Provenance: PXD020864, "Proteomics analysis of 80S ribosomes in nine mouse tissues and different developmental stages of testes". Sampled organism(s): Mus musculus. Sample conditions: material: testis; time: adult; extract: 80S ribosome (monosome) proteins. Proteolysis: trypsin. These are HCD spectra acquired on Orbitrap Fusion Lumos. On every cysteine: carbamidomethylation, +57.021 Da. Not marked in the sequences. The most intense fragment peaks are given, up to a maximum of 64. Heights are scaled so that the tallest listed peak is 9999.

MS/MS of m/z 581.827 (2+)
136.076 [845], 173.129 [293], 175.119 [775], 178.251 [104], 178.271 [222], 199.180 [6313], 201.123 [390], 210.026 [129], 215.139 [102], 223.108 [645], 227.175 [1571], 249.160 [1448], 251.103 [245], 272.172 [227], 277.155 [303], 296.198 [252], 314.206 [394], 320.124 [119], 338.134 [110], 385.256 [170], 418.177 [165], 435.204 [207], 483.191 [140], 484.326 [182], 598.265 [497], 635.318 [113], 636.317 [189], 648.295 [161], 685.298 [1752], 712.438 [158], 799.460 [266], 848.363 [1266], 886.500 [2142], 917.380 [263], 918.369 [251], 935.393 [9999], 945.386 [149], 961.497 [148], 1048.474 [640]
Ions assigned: 136.076 -> imm Y | 175.119 -> y1 | 249.160 -> a2 | 272.172 -> y2 | 277.155 -> b2 | 385.256 -> y3 | 484.326 -> y4 | 712.438 -> y6 | 886.500 -> y8
Suggested sequence: YISSEVVIPR
Match probability: 99%
Intensity explained: 19%
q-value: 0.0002
Neutral mass: 1161.639 Da
Looks chimeric with: LISYSYMER (2+, m/z 581.28): 227.175 -> b2 | 314.206 -> b3 | 435.204 -> y3 | 598.265 -> y4 | 685.298 -> y5 | 848.363 -> y6 | 935.393 -> y7 | 1048.474 -> y8